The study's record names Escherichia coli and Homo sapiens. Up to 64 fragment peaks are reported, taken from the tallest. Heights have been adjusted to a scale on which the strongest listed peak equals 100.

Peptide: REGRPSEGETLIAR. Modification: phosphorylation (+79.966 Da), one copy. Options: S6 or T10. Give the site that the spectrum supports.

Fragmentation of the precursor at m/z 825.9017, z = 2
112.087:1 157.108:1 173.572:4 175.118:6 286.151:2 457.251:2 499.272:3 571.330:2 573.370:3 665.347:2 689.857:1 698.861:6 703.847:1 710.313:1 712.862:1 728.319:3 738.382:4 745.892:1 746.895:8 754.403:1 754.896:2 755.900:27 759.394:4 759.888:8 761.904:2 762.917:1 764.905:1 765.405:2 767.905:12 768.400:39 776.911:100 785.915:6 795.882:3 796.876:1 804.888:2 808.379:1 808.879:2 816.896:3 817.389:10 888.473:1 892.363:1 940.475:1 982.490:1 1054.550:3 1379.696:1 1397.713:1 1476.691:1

The modified site is S6, giving REGRPS(+79.97)EGETLIAR. The signal assigned to y5 at 573.370, y8 at 888.473 and b7 at 892.363 is compatible with S6 and not with T10.

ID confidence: confident, 99%
Identified fragments: 112.087 is immonium R-NH3, 157.108 is y1-H2O, 175.118 is y1, 286.151 is b2, 499.272 is b4, 573.370 is y5, 665.347 is b6-H3PO4, 689.857 is b13-H3PO4++, 698.861 is y13-H3PO4++, 776.911 is precursor-H3PO4++, 816.896 is precursor-H2O++, 817.389 is precursor-NH3++, 888.473 is y8, 892.363 is b7, 1054.550 is y10-H3PO4, 1476.691 is b13